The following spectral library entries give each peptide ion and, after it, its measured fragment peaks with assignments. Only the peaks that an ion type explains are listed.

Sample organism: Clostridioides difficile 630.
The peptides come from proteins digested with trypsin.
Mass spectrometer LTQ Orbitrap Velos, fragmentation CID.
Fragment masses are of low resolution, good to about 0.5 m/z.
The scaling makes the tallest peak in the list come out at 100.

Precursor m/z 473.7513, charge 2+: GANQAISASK
<peaks>
[147.16,5] = y(1)+
[234.14,5] = y(2)+
[243.17,7] = b(3)+
[305.17,5] = y(3)+
[371.19,10] = b(4)+
[392.27,40] = y(4)+
[409.72,44] = y(8)++
[425.26,11] = b(5)-NH3+
[442.24,14] = b(5)+
[464.90,100] = parent-H2O++
[505.33,20] = y(5)+
[538.28,11] = b(6)-NH3+
[555.27,23] = b(6)+
[576.49,23] = y(6)+
[642.31,5] = b(7)+
[704.43,8] = y(7)+
[713.38,5] = b(8)+
[800.42,8] = b(9)+
[818.50,7] = y(8)+
</peaks>
ID confidence: near certain, 99%